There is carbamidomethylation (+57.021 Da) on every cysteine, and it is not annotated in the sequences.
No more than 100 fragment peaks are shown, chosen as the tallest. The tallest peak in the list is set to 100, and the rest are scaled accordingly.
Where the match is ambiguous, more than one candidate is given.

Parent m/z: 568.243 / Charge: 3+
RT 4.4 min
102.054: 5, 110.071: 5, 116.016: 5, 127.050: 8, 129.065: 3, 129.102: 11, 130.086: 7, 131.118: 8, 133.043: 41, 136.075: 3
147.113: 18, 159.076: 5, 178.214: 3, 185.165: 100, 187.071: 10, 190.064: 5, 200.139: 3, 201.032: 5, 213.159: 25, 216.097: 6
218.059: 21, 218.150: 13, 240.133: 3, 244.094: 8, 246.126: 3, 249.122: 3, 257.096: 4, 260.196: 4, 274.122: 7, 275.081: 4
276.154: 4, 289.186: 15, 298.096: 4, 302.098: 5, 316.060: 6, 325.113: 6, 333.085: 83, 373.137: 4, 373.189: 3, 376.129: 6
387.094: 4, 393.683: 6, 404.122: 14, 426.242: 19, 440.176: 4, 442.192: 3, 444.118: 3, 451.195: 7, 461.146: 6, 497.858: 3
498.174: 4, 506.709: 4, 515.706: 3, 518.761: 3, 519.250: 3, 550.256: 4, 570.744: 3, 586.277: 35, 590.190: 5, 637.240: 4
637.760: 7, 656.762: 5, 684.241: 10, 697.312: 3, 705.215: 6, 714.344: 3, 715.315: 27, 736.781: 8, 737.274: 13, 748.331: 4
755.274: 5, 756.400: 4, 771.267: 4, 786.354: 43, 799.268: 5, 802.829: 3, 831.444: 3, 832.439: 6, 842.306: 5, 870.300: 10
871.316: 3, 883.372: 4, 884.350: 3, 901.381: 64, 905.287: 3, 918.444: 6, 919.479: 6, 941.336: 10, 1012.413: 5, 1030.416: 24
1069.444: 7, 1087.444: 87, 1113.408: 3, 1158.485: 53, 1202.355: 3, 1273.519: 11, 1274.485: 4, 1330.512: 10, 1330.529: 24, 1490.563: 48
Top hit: VLCGDAGEDAECHAAK, probability 0.99
Modifications: only the fixed ones
Calculated mass: 1701.7087 Da
Cleavages seen: 14 of 15
Observed mass: 1701.707 Da
Residues the ladder does not order: V1-L2
Fragment assignments: 185.17 is a2; 1087.44 is y10; 333.09 is internal-CGD; 901.38 is y8; 1158.49 is y11; 1490.56 is y14; 786.35 is y7; 133.04 is imm. C(cam); 586.28 is y5; 715.32 is y6; 213.16 is b2; 1030.42 is y9; 1330.53 is y13; 218.06 is internal-CG; 426.24 is y4; 147.11 is y1; 289.19 is y3; 404.12 is internal-CGDA; 737.27 is y14-NH3(2+); 218.15 is y2; 129.10 is y1-H2O; 1273.52 is y12; 187.07 is internal-DA; 244.09 is internal-GDA; 736.78 is y14-H2O(2+); 130.09 is y1-NH3; 274.12 is internal-LC; 1069.44 is y10-H2O; 451.20 is y8(2+); 393.68 is y7(2+); 110.07 is imm. H; 190.06 is internal-CG-CO; 1012.41 is y9-H2O; 656.76 is y13-H2O(2+); 159.08 is internal-DA-CO; 102.05 is imm. E; 302.10 is internal-GED; 298.10 is internal-CH; 498.17 is internal-AECH; 883.37 is y8-H2O; 506.71 is y9-H2O(2+); 373.14 is internal-DAGE; 570.74 is y11-H2O(2+); 884.35 is y8-NH3; 697.31 is y6-H2O; 129.07 is internal-AG; 373.19 is b3; 442.19 is y8-H2O(2+); 515.71 is y9(2+); 246.13 is internal-LC-CO; 200.14 is y2-H2O

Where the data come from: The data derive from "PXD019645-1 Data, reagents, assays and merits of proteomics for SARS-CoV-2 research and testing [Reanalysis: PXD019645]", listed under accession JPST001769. Cleavage enzyme: trypsin. These spectra were measured on Orbitrap Fusion Lumos.